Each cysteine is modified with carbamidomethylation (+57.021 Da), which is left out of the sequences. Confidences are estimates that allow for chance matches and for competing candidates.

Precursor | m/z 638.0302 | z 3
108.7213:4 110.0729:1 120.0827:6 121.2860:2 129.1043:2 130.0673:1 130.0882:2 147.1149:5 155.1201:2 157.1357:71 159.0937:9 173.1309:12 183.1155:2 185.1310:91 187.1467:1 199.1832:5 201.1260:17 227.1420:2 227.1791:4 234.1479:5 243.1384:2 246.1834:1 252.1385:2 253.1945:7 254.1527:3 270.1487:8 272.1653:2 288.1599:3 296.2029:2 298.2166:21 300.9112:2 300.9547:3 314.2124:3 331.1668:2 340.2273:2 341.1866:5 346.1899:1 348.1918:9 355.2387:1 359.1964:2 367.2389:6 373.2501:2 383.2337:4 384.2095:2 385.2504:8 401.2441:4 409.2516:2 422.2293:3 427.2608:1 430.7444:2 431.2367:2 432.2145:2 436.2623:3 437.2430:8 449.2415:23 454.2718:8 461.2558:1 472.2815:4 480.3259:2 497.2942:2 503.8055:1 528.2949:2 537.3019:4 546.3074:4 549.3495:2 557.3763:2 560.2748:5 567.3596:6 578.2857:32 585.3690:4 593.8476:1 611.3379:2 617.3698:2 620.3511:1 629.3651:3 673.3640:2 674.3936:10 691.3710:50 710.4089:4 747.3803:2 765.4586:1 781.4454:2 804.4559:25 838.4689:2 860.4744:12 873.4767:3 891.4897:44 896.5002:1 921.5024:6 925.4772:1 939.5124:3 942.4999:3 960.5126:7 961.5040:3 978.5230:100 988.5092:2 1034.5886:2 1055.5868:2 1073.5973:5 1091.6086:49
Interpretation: VFHINVAGTIWGTQAAVK
ID confidence: 90%
Matched intensity: 10%
Peak labels:
- immonium H, 110.0729
- immonium F, 120.0827
- y1-H2O, 129.1043
- y1-NH3, 130.0882
- y1, 147.1149
- immonium W, 159.0937
- y2, 246.1834
- b3, 384.2095
- y8-NH3++, 422.2293
- y8++, 430.7444
- b9-H2O++, 461.2558
- b4, 497.2942
- b5, 611.3379
- y6, 617.3698
- y7, 674.3936
- b6, 710.4089
- b7, 781.4454
- b8, 838.4689
- y8, 860.4744
- b9-H2O, 921.5024
- b9, 939.5124
- b10-H2O, 1034.5886
Probably mixed in: ALLSSLLETNSK (2+, m/z 638.37): b2 185.1310, y2 234.1479, b3 298.2166, y3 348.1918, b4 385.2504, y4 449.2415, b5 472.2815, y5 578.2857, b6 585.3690, y6 691.3710, y7 804.4559, y8 891.4897, y9 978.5230, y10 1091.6086

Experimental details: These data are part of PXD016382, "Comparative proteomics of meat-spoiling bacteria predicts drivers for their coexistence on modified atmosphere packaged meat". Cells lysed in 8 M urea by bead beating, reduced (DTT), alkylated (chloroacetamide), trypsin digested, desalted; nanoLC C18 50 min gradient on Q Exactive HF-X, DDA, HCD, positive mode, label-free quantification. Conditions of this sample: material: bacterial cells; medium: meat simulation medium; time: exponential growth phase. The proteins were cleaved with trypsin. How were the spectra acquired? On Q Exactive HF-X, using HCD.